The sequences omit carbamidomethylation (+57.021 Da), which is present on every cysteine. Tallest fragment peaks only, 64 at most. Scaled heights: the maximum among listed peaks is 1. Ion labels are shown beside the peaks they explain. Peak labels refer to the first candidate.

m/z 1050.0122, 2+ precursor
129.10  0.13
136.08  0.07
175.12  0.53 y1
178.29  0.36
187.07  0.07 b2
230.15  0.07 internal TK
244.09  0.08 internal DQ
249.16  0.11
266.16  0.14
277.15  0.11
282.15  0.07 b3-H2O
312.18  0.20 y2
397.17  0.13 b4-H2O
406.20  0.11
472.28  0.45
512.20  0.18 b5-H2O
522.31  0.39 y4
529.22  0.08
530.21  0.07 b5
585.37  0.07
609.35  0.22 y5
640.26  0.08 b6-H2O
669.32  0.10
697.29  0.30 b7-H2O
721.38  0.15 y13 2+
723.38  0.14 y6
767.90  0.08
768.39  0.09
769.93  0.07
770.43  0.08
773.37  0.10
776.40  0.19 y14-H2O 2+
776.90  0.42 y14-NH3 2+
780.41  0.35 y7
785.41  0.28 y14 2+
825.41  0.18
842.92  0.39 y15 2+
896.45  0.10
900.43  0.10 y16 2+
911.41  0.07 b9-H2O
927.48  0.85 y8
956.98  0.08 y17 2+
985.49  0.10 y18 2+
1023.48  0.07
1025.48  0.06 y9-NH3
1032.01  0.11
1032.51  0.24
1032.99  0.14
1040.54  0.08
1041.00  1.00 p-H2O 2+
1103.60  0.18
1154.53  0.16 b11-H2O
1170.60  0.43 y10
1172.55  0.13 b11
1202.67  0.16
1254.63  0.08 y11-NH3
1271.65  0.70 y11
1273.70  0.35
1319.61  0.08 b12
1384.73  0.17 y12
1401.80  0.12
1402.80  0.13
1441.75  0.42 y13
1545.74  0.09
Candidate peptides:
#1 EGLDDQGLTKDFGNSPLHR [secure, 99%]
Mods: none | Calculated mass: 2098.0079 Da | Precursor error: +0.9 ppm | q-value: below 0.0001 | Protein match: Polypyrimidine tract-binding protein 2 (Ptbp2, Q91Z31) | Location: 420-438 | Observed mass: 2098.010 Da
Probably co-isolated: SLETEHKAVTSEIAVLQSR (2+, m/z 1049.56): 825.41 b7 | 896.45 b8 | 1202.67 y11 | 1273.70 y12 | 1401.80 y13

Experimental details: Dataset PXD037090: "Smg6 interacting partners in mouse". Source organism: Mus musculus. The sample: material: chromatoid body from testis; genotype: Smg6 germ-cell conditional knockout (Ngn3-Cre); extract: DDX4 immunoprecipitation (chromatoid body isolation). The proteins were cleaved with trypsin. Peptides were fragmented with HCD and the spectra were recorded on LTQ Orbitrap Elite.